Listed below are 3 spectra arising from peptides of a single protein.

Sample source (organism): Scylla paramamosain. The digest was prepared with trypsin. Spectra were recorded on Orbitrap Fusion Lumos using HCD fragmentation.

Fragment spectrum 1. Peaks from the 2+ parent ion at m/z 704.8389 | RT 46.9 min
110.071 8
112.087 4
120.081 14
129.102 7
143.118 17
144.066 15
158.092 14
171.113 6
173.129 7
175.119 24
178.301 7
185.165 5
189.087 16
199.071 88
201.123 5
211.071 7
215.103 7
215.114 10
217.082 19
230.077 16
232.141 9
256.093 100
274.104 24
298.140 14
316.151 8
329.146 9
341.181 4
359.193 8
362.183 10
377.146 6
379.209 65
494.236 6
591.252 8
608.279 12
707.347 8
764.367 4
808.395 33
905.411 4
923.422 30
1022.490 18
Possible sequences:
- DTGLVDTVNDFGR: 99%
Identified fragments: 112.087 [Imm-R-NH3], 120.081 [Imm-F], 143.118 [internal GL-CO], 158.092 [y1-NH3], 171.113 [internal GL], 173.129 [internal TV-CO], 175.119 [y1], 189.087 [a2], 199.071 [b2-H2O], 201.123 [internal TV], 215.103 [internal VD], 215.114 [y2-NH3], 217.082 [b2], 230.077 [internal ND], 232.141 [y2], 256.093 [b3-H2O], 274.104 [b3], 298.140 [internal VDT-H2O], 316.151 [internal VDT], 329.146 [internal VND], 362.183 [y3-NH3], 377.146 [internal NDF], 379.209 [y3], 494.236 [y4], 591.252 [y5-NH3], 608.279 [y5], 707.347 [y6], 808.395 [y7], 905.411 [y8-H2O], 923.422 [y8], 1022.490 [y9]

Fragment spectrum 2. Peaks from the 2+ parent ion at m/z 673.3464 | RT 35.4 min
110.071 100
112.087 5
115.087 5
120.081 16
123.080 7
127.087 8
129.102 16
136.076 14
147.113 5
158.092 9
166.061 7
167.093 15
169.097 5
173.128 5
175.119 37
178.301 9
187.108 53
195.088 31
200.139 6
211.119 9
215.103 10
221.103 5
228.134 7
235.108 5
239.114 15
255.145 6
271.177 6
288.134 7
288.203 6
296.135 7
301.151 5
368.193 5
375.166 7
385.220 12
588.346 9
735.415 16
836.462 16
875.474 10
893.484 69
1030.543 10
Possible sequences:
- DVTHGTFSVNLR: 99%
Identified fragments: 110.071 [Imm-H], 112.087 [Imm-R-NH3], 120.081 [Imm-F], 158.092 [y1-NH3], 167.093 [internal HG-CO], 175.119 [y1], 187.108 [a2], 195.088 [internal HG], 200.139 [internal NL-CO], 211.119 [internal TH-CO], 215.103 [b2], 221.103 [internal TH-H2O], 228.134 [internal NL], 235.108 [internal FS], 239.114 [internal TH], 271.177 [y2-NH3], 288.203 [y2], 296.135 [internal THG], 301.151 [internal SVN], 385.220 [y3-NH3], 588.346 [y5], 735.415 [y6], 836.462 [y7], 875.474 [y8-H2O], 893.484 [y8], 1030.543 [y9]

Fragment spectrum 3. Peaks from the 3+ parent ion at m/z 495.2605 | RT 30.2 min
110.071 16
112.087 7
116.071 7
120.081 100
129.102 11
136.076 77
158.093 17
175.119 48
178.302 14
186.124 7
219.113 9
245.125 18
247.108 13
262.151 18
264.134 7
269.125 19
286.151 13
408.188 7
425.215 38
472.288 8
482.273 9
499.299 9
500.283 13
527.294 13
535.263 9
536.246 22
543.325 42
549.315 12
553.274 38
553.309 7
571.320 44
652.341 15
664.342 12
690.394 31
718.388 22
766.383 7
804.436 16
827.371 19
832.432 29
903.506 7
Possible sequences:
- ERITAFNVQYSR: 99%
Identified fragments: 112.087 [Imm-R-NH3], 120.081 [Imm-F], 136.076 [Imm-Y], 158.093 [y1-NH3], 175.119 [y1], 219.113 [internal AF], 245.125 [y2-NH3], 262.151 [y2], 269.125 [b2-NH3], 286.151 [b2], 408.188 [y3-NH3], 425.215 [y3], 472.288 [a4], 482.273 [b4-H2O], 500.283 [b4], 535.263 [y4-H2O], 536.246 [y4-NH3], 543.325 [a5], 553.274 [y4], 553.309 [b5-H2O], 571.320 [b5], 652.341 [y5], 690.394 [a6], 718.388 [b6], 766.383 [y6], 804.436 [a7], 832.432 [b7]

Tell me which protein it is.
Hemocytin (O3P69_017069, A0AAW0TU39).